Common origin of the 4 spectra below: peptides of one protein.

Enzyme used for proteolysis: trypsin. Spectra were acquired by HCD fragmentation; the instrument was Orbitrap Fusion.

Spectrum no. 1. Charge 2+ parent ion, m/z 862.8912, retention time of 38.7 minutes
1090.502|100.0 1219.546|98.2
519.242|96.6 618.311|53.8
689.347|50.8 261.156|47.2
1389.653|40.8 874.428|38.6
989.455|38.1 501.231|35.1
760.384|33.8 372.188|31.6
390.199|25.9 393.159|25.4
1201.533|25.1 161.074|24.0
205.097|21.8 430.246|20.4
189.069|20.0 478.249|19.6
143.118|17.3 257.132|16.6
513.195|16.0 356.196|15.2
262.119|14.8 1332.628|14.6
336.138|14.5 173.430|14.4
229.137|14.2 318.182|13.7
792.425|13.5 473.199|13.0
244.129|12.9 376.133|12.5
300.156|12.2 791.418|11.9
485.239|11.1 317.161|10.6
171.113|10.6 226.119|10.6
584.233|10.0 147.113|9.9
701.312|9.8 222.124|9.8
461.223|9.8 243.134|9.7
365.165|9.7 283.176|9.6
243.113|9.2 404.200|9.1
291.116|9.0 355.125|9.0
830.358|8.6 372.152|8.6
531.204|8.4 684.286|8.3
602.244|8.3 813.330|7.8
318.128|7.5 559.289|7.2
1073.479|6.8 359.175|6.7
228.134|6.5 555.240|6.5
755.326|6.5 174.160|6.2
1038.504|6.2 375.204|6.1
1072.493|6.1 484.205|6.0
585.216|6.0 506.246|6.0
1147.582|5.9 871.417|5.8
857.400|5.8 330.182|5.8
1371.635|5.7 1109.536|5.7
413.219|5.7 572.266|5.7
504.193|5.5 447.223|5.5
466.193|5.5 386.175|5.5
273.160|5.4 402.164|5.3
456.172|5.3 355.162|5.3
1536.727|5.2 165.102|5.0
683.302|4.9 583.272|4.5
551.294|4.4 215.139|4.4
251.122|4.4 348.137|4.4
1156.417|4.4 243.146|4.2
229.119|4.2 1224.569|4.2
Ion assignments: 147.113 = y1 +K | 261.156 = y2 +N | 390.199 = y3 +E | 519.242 = y4 +E | 618.311 = y5 +V | 689.347 = y6 +A | 760.384 = y7 +A | 874.428 = y8 +N | 989.455 = y9 +D | 1090.502 = y10 +T | 1219.546 = y11 +E | 1332.628 = y12 +L | 1389.653 = y13 +G | 1536.727 = y14 +F | 189.069 = b2 +GM | 336.138 = b3 +F | 393.159 = b4 +G | 506.246 = b5 +L | 243.146 = y2-H2O | 244.129 = y2-NH3 | 372.188 = y3-H2O | 501.231 = y4-H2O | 857.400 = y8-NH3 | 1072.493 = y10-H2O | 1073.479 = y10-NH3 | 1201.533 = y11-H2O | 1371.635 = y13-H2O | 318.128 = b3-H2O | 161.074 = a2 | 365.165 = a4 | 478.249 = a5 | 143.118 = GL-CO internal | 171.113 = GL internal | 205.097 = FG internal | 215.139 = LE-CO internal | 229.119 = VE internal | 243.134 = LE internal | 300.156 = GLE internal | 318.182 = FGL internal | 356.196 = NAAV internal | 372.152 = DNAA internal | 402.164 = TDNA internal | 447.223 = FGLE internal
ID: GMFGLETDNAAVEENK
Certainty: near certain

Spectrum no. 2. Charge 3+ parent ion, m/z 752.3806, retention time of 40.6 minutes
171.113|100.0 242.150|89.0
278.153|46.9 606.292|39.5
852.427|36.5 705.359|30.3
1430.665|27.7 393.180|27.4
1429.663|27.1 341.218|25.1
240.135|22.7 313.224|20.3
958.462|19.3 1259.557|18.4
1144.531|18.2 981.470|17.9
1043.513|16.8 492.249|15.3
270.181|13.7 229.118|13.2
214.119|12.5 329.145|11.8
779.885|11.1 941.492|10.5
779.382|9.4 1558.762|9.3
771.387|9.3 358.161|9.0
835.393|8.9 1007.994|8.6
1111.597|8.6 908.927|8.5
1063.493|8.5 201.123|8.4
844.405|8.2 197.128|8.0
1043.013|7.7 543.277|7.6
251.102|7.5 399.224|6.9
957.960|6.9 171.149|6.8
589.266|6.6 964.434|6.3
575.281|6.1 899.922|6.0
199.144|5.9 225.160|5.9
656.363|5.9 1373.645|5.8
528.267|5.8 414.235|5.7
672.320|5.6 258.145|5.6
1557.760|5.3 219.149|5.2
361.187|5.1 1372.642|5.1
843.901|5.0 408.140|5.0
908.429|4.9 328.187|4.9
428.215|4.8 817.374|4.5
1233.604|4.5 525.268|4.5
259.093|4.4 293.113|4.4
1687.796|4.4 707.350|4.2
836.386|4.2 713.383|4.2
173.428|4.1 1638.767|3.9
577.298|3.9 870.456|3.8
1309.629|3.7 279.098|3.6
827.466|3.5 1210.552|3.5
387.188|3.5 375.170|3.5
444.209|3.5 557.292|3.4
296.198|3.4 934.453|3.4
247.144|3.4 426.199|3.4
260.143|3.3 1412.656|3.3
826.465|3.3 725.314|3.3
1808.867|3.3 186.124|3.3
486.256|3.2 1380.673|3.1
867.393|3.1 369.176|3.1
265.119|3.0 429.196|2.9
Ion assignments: 278.153 = y2 +MK | 393.180 = y3 +D | 492.249 = y4 +V | 606.292 = y5 +N | 705.359 = y6 +V | 852.427 = y7 +F | 981.470 = y8 +E | 1144.531 = y9 +Y | 1259.557 = y10 +D | 1372.642 = y11 +L | 1429.663 = y12 +G | 1557.760 = y13 +K | 779.382 = y13 2+ | 843.901 = y14 2+ +E | 908.429 = y15 2+ +E | 957.960 = y16 2+ +V | 1043.013 = y18 2+ +AV | 171.113 = b2 +AV | 242.150 = b3 +A | 341.218 = b4 +V | 826.465 = b8 | 1111.597 = b11 +GLD | 260.143 = y2-H2O | 375.170 = y3-H2O | 589.266 = y5-NH3 | 835.393 = y7-NH3 | 899.922 = y15-NH3 2+ | 313.224 = a4 | 171.149 = VV-CO internal | 186.124 = KG internal | 199.144 = VV internal | 201.123 = VE-CO internal | 214.119 = VN internal | 219.149 = FV-CO internal | 229.118 = VE internal | 240.135 = EK-H2O internal | 247.144 = FV internal | 251.102 = DY-CO internal | 258.145 = EK internal | 259.093 = EE internal | 265.119 = YE-CO internal | 270.181 = VAV internal | 279.098 = DY internal | 293.113 = YE internal | 328.187 = VVE internal | 329.145 = NVD internal | 358.161 = VEE internal | 361.187 = FVN internal | 369.176 = EEK-H2O internal | 387.188 = EEK internal | 399.224 = AVVE internal | 408.140 = DYE internal | 414.235 = KGLD internal | 428.215 = VNVD internal | 444.209 = EEKG internal | 486.256 = VEEK internal | 779.885 = y13 2+ 13C | 827.466 = b8 13C | 844.405 = y14 2+ 13C | 908.927 = y15 2+ 13C | 1043.513 = y18 2+ 13C | 1373.645 = y11 13C | 1430.665 = y12 13C | 1558.762 = y13 13C
ID: AVAVVEEKGLDYEFVNVDMK
Certainty: near certain

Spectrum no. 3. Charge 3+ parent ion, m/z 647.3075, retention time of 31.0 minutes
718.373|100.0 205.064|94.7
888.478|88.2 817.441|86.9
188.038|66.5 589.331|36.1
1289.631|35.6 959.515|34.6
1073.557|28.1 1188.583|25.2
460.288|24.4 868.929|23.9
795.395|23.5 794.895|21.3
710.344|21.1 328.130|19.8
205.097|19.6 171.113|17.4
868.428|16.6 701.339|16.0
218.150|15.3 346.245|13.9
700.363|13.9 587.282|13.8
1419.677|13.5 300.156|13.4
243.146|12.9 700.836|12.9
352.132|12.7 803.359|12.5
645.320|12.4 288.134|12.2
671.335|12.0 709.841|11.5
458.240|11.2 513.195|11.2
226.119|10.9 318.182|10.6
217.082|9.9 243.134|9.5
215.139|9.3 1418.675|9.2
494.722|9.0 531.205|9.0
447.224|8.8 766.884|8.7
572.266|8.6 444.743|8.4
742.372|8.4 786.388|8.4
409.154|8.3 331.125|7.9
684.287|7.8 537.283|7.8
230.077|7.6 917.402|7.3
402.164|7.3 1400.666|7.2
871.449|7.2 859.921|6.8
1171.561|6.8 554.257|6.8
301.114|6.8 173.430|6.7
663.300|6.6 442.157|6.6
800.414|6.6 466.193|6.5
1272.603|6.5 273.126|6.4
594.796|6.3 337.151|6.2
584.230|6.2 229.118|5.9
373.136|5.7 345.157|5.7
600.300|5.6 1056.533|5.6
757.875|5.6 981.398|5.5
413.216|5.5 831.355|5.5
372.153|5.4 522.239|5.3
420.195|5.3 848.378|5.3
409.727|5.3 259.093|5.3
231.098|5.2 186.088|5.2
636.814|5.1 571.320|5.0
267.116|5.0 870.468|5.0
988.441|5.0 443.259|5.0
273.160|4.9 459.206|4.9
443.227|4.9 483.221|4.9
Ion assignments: 218.150 = y2 +AK | 346.245 = y3 +K | 460.288 = y4 +N | 589.331 = y5 +E | 718.373 = y6 +E | 817.441 = y7 +V | 888.478 = y8 +A | 444.743 = y8 2+ | 959.515 = y9 +A | 1073.557 = y10 +N | 537.283 = y10 2+ | 1188.583 = y11 +D | 594.796 = y11 2+ | 1289.631 = y12 +T | 645.320 = y12 2+ | 1418.675 = y13 +E | 709.841 = y13 2+ | 794.895 = y15 2+ +GL | 868.428 = y16 2+ +F | 205.064 = b2 +GM(ox) | 352.132 = b3 +F | 409.154 = b4 +G | 522.239 = b5 +L | 981.398 = b9 | 443.259 = y4-NH3 | 571.320 = y5-H2O | 700.363 = y6-H2O | 800.414 = y7-NH3 | 870.468 = y8-H2O | 871.449 = y8-NH3 | 1056.533 = y10-NH3 | 1171.561 = y11-NH3 | 1272.603 = y12-NH3 | 1400.666 = y13-H2O | 700.836 = y13-H2O 2+ | 757.875 = y14-NH3 2+ | 786.388 = y15-NH3 2+ | 859.921 = y16-NH3 2+ | 288.134 = b3-CH4SO | 345.157 = b4-CH4SO | 458.240 = b5-CH4SO | 587.282 = b6-CH4SO | 803.359 = b8-CH4SO | 917.402 = b9-CH4SO | 988.441 = b10-CH4SO | 171.113 = GL internal | 186.088 = NA internal | 205.097 = FG internal | 215.139 = LE-CO internal | 217.082 = TD internal | 229.118 = VE internal | 230.077 = DN internal | 231.098 = ET internal | 243.134 = LE internal | 243.146 = NK internal | 259.093 = EE internal | 300.156 = GLE internal | 301.114 = DNA internal | 318.182 = FGL internal | 331.125 = TDN internal | 372.153 = DNAA internal | 373.136 = EEN internal | 402.164 = TDNA internal | 443.227 = ENKA internal | 447.224 = FGLE internal | 459.206 = LETD internal | 701.339 = y13-H2O 2+ 13C | 795.395 = y15 2+ 13C | 868.929 = y16 2+ 13C | 1419.677 = y13 13C
ID: GM(ox)FGLETDNAAVEENKAK
Certainty: near certain

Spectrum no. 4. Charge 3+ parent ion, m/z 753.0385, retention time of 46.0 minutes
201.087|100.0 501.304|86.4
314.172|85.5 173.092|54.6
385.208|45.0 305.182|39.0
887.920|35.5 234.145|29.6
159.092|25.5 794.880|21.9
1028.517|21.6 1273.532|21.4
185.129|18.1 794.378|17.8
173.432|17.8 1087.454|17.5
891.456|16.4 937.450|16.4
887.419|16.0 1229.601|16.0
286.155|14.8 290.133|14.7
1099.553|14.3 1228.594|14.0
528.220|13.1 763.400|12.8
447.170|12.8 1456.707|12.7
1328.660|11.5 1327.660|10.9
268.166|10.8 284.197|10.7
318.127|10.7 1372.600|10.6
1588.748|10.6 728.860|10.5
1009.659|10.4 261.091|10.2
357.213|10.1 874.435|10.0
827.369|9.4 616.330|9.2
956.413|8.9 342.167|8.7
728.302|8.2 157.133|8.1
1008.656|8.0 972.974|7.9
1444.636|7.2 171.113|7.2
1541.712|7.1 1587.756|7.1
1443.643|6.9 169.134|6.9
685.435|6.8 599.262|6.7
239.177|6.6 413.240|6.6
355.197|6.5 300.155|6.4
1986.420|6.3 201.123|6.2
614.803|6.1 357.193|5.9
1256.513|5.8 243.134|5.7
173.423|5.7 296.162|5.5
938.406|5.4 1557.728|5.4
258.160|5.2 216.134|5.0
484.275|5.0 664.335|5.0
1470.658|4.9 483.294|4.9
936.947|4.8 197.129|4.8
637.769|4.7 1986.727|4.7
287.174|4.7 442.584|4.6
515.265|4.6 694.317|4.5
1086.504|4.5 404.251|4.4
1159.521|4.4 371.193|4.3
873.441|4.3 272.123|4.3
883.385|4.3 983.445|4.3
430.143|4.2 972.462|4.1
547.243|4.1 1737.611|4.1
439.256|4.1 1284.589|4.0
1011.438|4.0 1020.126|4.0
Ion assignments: 234.145 = y2 +SK | 305.182 = y3 +A | 404.251 = y4 +V | 501.304 = y5 +P | 616.330 = y6 +D | 763.400 = y7 +F | 891.456 = y8 +Q | 1028.517 = y9 +H | 1099.553 = y10 +A | 1228.594 = y11 +E | 614.803 = y11 2+ | 1327.660 = y12 +V | 664.335 = y12 2+ | 1456.707 = y13 +E | 728.860 = y13 2+ | 1587.756 = y14 +M | 794.378 = y14 2+ | 887.419 = y15 2+ +W | 936.947 = y16 2+ +V | 972.462 = y17 2+ +A | 201.087 = b2 +AE | 314.172 = b3 +L | 385.208 = b4 +A | 484.275 = b5 +V | 1229.601 = b11 | 216.134 = y2-H2O | 287.174 = y3-H2O | 483.294 = y5-H2O | 300.155 = y6-NH3 2+ | 873.441 = y8-H2O | 874.435 = y8-NH3 | 296.162 = b3-H2O | 173.092 = a2 | 357.213 = a4 | 157.133 = LA-CO internal | 169.134 = PV-CO internal | 171.113 = AV internal | 185.129 = LA internal | 197.129 = PV internal | 243.134 = EL internal | 258.160 = VW-CO internal | 261.091 = ME internal | 268.166 = PVA internal | 284.197 = LAV internal | 286.155 = VW internal | 290.133 = WM-CO internal | 318.127 = WM internal | 355.197 = PVAS internal | 357.193 = AVW internal | 413.240 = ELAV internal | 447.170 = WME internal | 528.220 = HQFD internal | 159.092 = imm. W | 794.880 = y14 2+ 13C | 1328.660 = y12 13C | 1588.748 = y14 13C
ID: AELAVWMEVEAHQFDPVASK
Certainty: near certain

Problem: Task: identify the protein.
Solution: glutathione transferase (BVRB_8g201810, A0A0J8E0F9, Beta vulgaris).

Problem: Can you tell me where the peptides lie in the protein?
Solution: AVAVVEEKGLDYEFVNVDMK (17-36), AELAVWMEVEAHQFDPVASK (94-113), GMFGLETDNAAVEENK (122-137), GMFGLETDNAAVEENKAK (122-139).

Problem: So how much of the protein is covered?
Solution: Coverage 27% (58/214 residues).